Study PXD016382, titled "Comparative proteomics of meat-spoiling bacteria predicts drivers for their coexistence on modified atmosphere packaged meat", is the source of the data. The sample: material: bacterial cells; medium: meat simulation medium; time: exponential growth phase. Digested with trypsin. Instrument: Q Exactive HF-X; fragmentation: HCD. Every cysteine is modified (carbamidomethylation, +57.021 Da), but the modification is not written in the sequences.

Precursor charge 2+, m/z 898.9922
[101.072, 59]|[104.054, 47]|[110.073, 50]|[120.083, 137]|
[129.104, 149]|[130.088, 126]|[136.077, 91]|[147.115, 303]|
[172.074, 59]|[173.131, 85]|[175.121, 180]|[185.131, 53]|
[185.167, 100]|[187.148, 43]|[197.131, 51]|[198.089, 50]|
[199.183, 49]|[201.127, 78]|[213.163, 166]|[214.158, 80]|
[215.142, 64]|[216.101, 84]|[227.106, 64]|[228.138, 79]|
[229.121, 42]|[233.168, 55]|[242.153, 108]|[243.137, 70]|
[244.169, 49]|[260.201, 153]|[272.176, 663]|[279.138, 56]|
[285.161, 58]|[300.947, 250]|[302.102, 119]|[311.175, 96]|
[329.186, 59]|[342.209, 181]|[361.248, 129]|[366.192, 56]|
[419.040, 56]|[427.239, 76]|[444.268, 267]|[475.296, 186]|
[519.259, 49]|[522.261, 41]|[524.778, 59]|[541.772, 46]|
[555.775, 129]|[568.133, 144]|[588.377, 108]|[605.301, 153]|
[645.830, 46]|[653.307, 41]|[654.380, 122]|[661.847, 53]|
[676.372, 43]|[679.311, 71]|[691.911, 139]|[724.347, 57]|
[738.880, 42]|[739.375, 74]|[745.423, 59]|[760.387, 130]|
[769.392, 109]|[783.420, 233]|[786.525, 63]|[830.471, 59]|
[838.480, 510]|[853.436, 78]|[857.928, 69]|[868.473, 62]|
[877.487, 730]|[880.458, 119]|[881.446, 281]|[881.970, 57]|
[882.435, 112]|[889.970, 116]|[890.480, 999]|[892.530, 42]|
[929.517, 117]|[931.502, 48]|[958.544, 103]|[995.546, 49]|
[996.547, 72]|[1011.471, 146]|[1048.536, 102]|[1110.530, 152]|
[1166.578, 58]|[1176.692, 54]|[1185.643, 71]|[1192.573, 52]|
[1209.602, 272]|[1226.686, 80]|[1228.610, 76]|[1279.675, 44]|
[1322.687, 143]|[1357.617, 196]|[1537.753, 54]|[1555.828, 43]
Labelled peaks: 101.072 imm. Q, 129.104 y_1-H2O, 130.088 y_1-NH3, 147.115 y_1, 172.074 b_2, 260.201 y_2, 311.175 internal-INT-H2O, 329.186 internal-INT, 361.248 y_3, 475.296 y_4, 555.775 b_10(2+), 588.377 y_5, 605.301 b_11(2+), 661.847 b_12(2+), 691.911 y_12(2+), 760.387 b_14-H2O(2+), 769.392 b_14(2+), 786.525 y_7, 890.480 prec-NH3(2+), 1011.471 b_9, 1110.530 b_10, 1192.573 b_11-NH3, 1209.602 b_11, 1322.687 b_12
Possible identities:
  [Carbamyl]-GAQDRPVEDVVINTIK (0.65)
  something unlisted (0.35)
Precursor neutral mass: 1795.970 Da